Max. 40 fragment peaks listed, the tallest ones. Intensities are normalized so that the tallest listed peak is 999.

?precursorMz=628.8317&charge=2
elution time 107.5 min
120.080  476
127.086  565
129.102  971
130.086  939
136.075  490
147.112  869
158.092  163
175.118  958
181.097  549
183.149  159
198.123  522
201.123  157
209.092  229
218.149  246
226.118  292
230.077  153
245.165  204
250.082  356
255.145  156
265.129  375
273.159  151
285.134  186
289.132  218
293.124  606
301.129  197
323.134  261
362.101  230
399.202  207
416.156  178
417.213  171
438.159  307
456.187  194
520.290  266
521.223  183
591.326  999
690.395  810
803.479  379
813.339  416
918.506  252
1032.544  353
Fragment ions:
y1	147.11
y2	218.15
b2	293.12
b3	456.19
b6	813.34
y1-H2O	129.10
y1-NH3	130.09
y2-NH3	201.12
a2	265.13
YLED internal	521.22
immonium Y	136.08
Candidate: [+26.0157]-EHYLEDILAK
How sure: 50%
Other candidates: none of these (confidence 50%)

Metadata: The specimen is from Homo sapiens. Conditions of this sample: strain: OCI-AML5; material: cells. Proteins were subjected to digestion with trypsin. Spectra were acquired by HCD fragmentation; the instrument was Q Exactive HF.